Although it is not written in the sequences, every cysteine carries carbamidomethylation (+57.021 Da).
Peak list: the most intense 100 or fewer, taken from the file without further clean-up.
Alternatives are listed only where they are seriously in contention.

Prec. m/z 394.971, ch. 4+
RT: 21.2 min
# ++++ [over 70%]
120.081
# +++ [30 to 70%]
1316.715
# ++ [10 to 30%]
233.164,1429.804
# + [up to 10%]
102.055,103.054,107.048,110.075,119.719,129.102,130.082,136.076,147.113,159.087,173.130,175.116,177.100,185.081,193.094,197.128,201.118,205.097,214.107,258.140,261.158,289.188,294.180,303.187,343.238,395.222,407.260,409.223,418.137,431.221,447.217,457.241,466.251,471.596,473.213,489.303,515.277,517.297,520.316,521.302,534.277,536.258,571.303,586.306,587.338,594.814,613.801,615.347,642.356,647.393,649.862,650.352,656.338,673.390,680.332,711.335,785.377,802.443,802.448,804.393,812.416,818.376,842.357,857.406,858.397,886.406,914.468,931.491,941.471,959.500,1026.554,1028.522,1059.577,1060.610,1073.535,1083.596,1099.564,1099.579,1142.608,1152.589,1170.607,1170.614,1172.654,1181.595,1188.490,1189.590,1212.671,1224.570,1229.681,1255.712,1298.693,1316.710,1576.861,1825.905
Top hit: FLSGLKEERVEAAK
Confidence in the match: 99%
Close rivals: n/a
Molecular formula: C70H117N19O22 | Monoisotopic mass: 1575.8621 Da | Taxon: Cucumis melo | Neutral mass: 1575.855 Da
Matched peaks: 102.055 [imm(E)], 120.081 [imm(F)], 129.102 [y1-18], 147.113 [y1], 233.164 [a2], 261.158 [b2], 289.188 [y3], 457.241 [y8-18^2], 466.251 [y8^2], 517.297 [y5], 615.347 [y11^2], 649.862 [y12-18^2], 650.352 [y12-17^2], 673.390 [y6], 802.443 [y7], 914.468 [y8-17], 931.491 [y8], 1059.577 [y9], 1142.608 [b10-17], 1172.654 [y10], 1212.671 [y11-17], 1229.681 [y11], 1298.693 [y12-18], 1316.715 [y12], 1429.804 [y13], 1576.861 [parent]

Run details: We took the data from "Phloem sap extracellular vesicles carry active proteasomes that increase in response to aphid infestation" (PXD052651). The sample was prepared from Cucumis melo var. momordica. Experimental condition: material: phloem sap extracellular vesicles. For digestion, trypsin was used. Measurements were performed with TripleTOF 5600 as the instrument.